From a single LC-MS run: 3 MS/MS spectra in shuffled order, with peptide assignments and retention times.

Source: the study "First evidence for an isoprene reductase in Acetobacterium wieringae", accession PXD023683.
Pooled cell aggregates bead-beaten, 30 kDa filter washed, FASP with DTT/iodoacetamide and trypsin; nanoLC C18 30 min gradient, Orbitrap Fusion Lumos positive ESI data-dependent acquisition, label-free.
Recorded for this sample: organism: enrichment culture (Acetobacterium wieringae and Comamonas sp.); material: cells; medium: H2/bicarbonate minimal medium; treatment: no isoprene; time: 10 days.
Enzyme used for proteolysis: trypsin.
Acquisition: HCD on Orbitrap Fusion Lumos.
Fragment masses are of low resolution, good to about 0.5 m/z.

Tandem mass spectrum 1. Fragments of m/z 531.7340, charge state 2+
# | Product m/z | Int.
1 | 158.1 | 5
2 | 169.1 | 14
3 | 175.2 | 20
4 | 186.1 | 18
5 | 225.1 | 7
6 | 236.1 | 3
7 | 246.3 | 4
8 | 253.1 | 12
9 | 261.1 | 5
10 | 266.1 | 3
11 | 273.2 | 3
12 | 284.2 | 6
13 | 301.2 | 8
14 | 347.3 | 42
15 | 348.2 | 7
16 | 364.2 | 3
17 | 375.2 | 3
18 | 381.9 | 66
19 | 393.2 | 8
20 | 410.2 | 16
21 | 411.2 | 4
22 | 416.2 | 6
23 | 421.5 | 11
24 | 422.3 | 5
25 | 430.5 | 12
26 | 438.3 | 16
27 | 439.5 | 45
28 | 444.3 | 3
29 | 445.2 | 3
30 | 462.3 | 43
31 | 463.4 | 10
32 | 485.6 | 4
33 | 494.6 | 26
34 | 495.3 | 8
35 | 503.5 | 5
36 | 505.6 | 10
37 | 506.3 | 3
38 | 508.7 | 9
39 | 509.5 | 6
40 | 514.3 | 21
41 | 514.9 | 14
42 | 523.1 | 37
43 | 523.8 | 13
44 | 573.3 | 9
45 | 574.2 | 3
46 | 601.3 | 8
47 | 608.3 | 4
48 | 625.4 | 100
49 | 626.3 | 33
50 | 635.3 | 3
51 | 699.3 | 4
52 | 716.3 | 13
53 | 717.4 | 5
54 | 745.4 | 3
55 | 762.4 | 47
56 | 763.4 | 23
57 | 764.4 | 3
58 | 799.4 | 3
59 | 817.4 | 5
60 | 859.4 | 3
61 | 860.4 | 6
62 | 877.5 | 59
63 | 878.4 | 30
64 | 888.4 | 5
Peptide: GQDHYDTAR
Confidence: high, 99%
Interpreted peaks: 169.1 (b2-NH3); 175.2 (y1); 186.1 (b2); 246.3 (y2); 273.2 (a3); 284.2 (b3-NH3); 301.2 (b3); 347.3 (y3); 381.9 (y6(2+)); 410.2 (a4); 430.5 (y7-H2O(2+)); 438.3 (b4); 439.5 (y7(2+)); 444.3 (y4-H2O); 462.3 (y4); 463.4 (y4 13C); 503.5 (y8(2+)); 523.1 (parent-H2O(2+)); 573.3 (a5); 601.3 (b5); 608.3 (y5-NH3); 625.4 (y5); 626.3 (y5 13C); 699.3 (b6-NH3); 716.3 (b6); 717.4 (b6 13C); 745.4 (y6-NH3); 762.4 (y6); 763.4 (y6 13C); 799.4 (b7-H2O); 817.4 (b7); 859.4 (y7-H2O); 877.5 (y7); 878.4 (y7 13C); 888.4 (b8)
Recorded at 22.9 min

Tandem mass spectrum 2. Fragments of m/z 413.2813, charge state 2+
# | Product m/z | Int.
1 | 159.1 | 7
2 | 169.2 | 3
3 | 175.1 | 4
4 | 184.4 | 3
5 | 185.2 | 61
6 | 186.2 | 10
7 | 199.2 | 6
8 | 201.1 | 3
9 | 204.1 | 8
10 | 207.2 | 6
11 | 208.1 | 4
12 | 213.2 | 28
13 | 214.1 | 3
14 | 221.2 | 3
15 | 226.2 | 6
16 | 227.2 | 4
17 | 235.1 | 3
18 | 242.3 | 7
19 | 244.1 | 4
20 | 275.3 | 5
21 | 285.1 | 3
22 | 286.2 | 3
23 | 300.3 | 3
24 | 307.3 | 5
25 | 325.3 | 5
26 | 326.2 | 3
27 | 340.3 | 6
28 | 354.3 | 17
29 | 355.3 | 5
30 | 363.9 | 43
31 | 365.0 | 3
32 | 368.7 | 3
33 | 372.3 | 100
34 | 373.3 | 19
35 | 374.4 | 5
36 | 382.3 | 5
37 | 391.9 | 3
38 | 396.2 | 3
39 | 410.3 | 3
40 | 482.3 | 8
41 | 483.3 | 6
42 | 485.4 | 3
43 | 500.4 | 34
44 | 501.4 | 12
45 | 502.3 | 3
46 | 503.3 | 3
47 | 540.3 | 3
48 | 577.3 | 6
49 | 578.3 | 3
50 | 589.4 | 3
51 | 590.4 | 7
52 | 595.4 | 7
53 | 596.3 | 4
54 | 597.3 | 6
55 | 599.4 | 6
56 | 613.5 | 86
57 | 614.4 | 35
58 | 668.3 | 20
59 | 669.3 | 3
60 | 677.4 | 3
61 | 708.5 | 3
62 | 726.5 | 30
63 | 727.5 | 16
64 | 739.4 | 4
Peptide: VLLKPAGK
Confidence: high, 99%
Interpreted peaks: 185.2 (a2); 204.1 (y2); 213.2 (b2); 275.3 (y3); 363.9 (y7(2+)); 372.3 (y4); 373.3 (y4 13C); 482.3 (y5-H2O); 500.4 (y5); 501.4 (y5 13C); 613.5 (y6); 614.4 (y6 13C); 726.5 (y7); 727.5 (y7 13C)
Recorded at 24.2 min

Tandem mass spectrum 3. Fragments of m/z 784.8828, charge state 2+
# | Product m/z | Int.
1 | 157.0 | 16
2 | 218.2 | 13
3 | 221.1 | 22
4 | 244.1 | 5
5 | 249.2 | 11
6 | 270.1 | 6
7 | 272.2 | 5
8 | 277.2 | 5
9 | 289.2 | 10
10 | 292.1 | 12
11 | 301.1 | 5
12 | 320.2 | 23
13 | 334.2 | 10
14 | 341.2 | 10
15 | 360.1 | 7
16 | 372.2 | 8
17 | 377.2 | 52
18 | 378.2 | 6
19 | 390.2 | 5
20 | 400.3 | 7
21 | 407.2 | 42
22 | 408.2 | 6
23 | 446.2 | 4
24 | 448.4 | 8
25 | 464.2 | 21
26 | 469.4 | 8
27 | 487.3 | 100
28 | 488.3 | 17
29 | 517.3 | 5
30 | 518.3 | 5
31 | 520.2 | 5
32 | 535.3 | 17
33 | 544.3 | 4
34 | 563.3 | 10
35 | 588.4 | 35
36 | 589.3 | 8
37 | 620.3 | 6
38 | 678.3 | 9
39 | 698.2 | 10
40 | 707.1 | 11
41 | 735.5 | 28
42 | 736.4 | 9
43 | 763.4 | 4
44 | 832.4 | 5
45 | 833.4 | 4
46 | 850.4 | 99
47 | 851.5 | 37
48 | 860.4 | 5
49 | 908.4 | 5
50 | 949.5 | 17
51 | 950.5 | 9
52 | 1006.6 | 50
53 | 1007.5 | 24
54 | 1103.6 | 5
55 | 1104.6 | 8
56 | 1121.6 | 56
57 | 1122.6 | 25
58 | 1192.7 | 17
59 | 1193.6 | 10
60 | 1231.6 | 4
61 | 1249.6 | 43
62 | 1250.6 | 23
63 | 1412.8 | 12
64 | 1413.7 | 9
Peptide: (+43.01)-IYGADGVDFTPTAAK
Confidence: fairly high, 85%
Interpreted peaks: 157.0 (b1); 218.2 (y2); 272.2 (y3-NH3); 289.2 (y3); 292.1 (a2); 320.2 (b2); 372.2 (y4-H2O); 377.2 (b3); 378.2 (b3 13C); 390.2 (y4); 448.4 (b4); 469.4 (y5-H2O); 487.3 (y5); 488.3 (y5 13C); 535.3 (a5); 563.3 (b5); 588.4 (y6); 589.3 (y6 13C); 620.3 (b6); 707.1 (y14(2+)); 735.5 (y7); 736.4 (y7 13C); 832.4 (y8-H2O); 850.4 (y8); 851.5 (y8 13C); 949.5 (y9); 950.5 (y9 13C); 1006.6 (y10); 1007.5 (y10 13C); 1103.6 (y11-H2O); 1104.6 (y11-NH3); 1121.6 (y11); 1122.6 (y11 13C); 1192.7 (y12); 1193.6 (y12 13C); 1231.6 (y13-H2O); 1249.6 (y13); 1250.6 (y13 13C); 1412.8 (y14); 1413.7 (y14 13C)
Recorded at 37.2 min